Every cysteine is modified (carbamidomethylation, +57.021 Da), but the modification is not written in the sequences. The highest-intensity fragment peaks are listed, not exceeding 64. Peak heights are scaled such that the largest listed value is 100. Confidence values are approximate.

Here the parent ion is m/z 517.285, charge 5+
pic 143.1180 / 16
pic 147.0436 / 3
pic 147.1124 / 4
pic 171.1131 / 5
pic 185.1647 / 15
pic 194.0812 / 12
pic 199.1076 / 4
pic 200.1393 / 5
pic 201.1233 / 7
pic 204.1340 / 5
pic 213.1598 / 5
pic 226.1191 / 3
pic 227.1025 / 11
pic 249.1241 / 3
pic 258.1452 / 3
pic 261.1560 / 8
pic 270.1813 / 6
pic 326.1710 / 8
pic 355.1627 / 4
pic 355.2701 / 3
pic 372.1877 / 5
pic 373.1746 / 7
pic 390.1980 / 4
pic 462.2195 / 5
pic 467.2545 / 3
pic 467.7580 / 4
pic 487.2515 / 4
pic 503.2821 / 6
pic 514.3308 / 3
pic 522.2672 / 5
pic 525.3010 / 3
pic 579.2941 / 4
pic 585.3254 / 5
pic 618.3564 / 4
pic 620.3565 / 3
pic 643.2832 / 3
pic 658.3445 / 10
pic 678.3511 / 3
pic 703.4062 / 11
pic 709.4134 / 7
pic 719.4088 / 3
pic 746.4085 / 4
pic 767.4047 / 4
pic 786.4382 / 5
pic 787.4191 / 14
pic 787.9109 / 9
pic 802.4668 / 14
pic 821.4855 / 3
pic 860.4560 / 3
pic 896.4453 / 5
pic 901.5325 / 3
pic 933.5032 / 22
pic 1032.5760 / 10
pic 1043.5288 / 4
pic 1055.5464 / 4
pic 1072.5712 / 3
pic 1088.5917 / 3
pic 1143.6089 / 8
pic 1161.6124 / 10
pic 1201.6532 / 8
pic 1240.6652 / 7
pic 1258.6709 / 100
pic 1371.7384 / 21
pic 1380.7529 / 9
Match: LKNYSTIVHSIGILFENQSYKK
Chance of being right: 90%
PTMs: none; Elemental formula: C119H188N30O34; Matched intensity: 9%; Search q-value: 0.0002; Source protein: Ubiquinone biosynthesis protein (CAALFM_C700300WA, A0A1D8PQJ9); Location: 68-89; Precursor neutral mass: 2581.389 Da
Ion assignments:
mz,ion
147.1124,y1
522.2672,y8^2+
525.3010,y4
767.4047,y6
896.4453,y7
1032.5760,y18^2+
1043.5288,y8
1143.6089,b10

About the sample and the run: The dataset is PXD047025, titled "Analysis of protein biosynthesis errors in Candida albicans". Origin (species): Candida albicans. Recorded for this sample: strain: T0; genotype: wild type; material: cells; medium: YPD; time: exponential phase (OD 1.0-1.5). The sample was digested using trypsin. Mass spectrometer: Q Exactive.